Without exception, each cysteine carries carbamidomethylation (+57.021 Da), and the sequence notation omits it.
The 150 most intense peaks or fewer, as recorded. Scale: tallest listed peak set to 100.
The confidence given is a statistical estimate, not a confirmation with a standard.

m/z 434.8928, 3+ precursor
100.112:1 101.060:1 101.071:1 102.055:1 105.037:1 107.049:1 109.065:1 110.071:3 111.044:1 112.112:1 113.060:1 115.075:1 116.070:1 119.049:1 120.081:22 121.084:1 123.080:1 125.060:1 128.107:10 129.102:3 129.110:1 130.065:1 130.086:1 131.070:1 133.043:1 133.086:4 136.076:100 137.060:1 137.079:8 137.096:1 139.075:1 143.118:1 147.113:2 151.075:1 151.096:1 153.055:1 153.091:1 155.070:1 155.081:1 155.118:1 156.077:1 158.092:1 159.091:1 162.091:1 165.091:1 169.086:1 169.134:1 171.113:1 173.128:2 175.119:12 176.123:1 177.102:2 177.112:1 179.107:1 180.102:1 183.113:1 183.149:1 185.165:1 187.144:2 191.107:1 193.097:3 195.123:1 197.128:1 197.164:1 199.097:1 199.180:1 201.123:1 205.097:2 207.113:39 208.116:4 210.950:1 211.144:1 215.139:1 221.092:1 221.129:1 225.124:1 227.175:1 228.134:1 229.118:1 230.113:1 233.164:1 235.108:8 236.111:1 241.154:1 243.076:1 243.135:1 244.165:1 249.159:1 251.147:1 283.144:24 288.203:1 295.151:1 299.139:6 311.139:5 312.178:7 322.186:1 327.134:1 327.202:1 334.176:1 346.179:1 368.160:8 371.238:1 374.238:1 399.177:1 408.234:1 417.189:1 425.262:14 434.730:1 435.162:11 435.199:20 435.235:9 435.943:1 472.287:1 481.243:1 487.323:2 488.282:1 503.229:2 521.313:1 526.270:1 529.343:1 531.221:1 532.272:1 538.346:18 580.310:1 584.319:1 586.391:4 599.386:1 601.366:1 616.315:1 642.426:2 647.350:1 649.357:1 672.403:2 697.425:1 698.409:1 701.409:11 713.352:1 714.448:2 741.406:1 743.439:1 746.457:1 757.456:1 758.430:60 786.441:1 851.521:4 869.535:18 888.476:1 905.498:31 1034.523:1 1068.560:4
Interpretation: AYYFGYIIHR
Confidence in the match: 0.99
Molecular formula: C65H87N15O14
Theoretical neutral mass: 1301.6557 Da
Share of listed intensity explained: 71%
Bonds covered: 9 of 9
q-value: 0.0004
Assigned peaks:
imm H: 110.071
imm F: 120.081
imm F 13C: 121.084
imm Y: 136.076
imm Y 13C: 137.079
y1-NH3: 158.092
y1: 175.119
y1 13C: 176.123
internal FG-CO: 177.102
internal GY-CO: 193.097
internal II-CO: 199.180
internal FG: 205.097
a2: 207.113
a2 13C: 208.116
internal GY: 221.092
internal II: 227.175
b2: 235.108
b2 13C: 236.111
internal YF-CO: 283.144
y2-NH3: 295.151
internal YY-CO: 299.139
internal YF: 311.139
y2: 312.178
internal YY: 327.134
internal GYI: 334.176
internal YFG: 368.160
y3-NH3: 408.234
y3: 425.262
internal FGYI: 481.243
y8-NH3^2: 526.270
internal YYFG: 531.221
y4: 538.346
y9^2: 616.315
y5: 701.409
y6-NH3: 741.406
y6: 758.430
y7-NH3: 888.476
y7: 905.498
y8: 1068.560

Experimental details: This sample is of Nicotiana benthamiana origin. Conditions of this sample: material: leaf nuclear fractions and isolated Cajal bodies; extract: fluorescence-activated sorted nuclei and particles, crosslink reversed; method: label-free, Orbitrap Exploris 480, top20 HCD; pooled peak list. The protease here was trypsin. Fragments with a clear isotope pattern were recalculated as singly charged ions.